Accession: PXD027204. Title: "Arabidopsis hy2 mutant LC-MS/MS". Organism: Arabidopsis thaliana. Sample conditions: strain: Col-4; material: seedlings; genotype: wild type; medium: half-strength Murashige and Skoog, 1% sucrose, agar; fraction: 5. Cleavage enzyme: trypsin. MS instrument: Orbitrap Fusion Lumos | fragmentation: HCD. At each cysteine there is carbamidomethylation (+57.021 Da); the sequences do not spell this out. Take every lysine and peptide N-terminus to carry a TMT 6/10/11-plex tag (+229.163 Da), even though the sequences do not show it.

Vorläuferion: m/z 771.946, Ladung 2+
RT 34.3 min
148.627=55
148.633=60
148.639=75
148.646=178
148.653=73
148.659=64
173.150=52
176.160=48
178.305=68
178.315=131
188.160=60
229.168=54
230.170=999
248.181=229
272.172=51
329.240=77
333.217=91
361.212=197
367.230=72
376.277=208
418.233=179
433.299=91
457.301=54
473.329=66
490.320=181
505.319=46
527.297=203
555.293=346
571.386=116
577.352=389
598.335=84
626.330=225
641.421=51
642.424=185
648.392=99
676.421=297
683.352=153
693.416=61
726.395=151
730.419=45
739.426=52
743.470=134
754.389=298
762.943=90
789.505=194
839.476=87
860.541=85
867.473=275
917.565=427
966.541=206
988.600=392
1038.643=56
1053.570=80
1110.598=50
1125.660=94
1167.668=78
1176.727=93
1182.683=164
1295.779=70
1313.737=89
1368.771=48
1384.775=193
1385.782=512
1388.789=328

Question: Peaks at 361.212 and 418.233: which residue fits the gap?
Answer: The residue matching the gap of 57.021 is glycine (G), residue mass 57.021.

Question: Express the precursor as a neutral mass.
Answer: Neutral mass = 2 × (m/z − 1.00728) = 1541.877 Da.

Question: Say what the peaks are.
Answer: 376.277 y1 | 433.299 y2 | 490.320 y3 | 577.352 y4 | 676.421 y5 | 789.505 y6 | 860.541 y7 | 917.565 y8 | 988.600 y9 | 1125.660 y10 | 1182.683 y11 | 361.212 b1 | 418.233 b2 | 555.293 b3 | 626.330 b4 | 683.352 b5 | 754.389 b6 | 867.473 b7 | 966.541 b8 | 1053.570 b9 | 1110.598 b10 | 333.217 a1 | 598.335 a4 | 726.395 a6 | 839.476 a7 | 762.943 precursor-H2O^2+ | 230.170 cleaved tag

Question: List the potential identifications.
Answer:
1) MGHAGAIVSGGK - 99%

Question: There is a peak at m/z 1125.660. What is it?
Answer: It is y10 at m/z 1125.660: the last 10 residues (HAGAIVSGGK), charge 1+.

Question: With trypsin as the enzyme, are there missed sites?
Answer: None present.

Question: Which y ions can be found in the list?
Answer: y1, y2, y3, y4, y5, y6, y7, y8, y9, y10 and y11.

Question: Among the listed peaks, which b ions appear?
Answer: b1, b2, b3, b4, b5, b6, b7, b8, b9 and b10.